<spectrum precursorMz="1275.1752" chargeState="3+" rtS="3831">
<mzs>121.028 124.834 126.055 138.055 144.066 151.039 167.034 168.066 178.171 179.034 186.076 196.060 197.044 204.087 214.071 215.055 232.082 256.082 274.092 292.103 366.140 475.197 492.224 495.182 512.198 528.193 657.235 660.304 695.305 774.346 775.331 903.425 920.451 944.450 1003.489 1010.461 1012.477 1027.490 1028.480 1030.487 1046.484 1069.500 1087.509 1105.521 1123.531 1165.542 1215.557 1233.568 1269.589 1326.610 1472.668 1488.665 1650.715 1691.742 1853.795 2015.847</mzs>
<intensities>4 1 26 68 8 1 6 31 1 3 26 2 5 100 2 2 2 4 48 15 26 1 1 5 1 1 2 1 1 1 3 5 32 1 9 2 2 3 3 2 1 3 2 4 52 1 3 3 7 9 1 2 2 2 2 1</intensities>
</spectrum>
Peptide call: LSVEC[+57.0215]ANK, glycosylated (about 2903 Da of glycan, composition uncertain)
Estimated confidence: 90%
Runners-up: none in contention
Observed mass: 3822.504 Da
Peak assignments: 138.055: oxonium HexNAc fragment | 144.066: oxonium HexNAc fragment | 168.066: oxonium HexNAc-2H2O | 186.076: oxonium HexNAc-H2O | 204.087: oxonium HexNAc | 274.092: oxonium NeuAc-H2O | 292.103: oxonium NeuAc | 366.140: oxonium HexHexNAc | 475.197: y_4-NH3+ | 492.224: y_4+ | 512.198: oxonium HexHexNAcFuc | 528.193: oxonium Hex2HexNAc | 657.235: oxonium HexHexNAcNeuAc | 660.304: b_6+ | 774.346: b_7+ | 920.451: Y0+ | 1123.531: Y1+ | 1269.589: Y1+Fuc+ | 1326.610: Y2+ | 1472.668: Y2+Fuc+ | 1488.665: Y3+ | 1650.715: Y4+

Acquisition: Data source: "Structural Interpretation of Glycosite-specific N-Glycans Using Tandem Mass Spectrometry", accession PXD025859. Recorded for this sample: organism: Mus musculus; material: brain; treatment: untreated; extract: C18 desalting, MAX then HILIC glycopeptide enrichment. Protease used: trypsin. MS/MS on Orbitrap Fusion Lumos, fragmentation by HCD.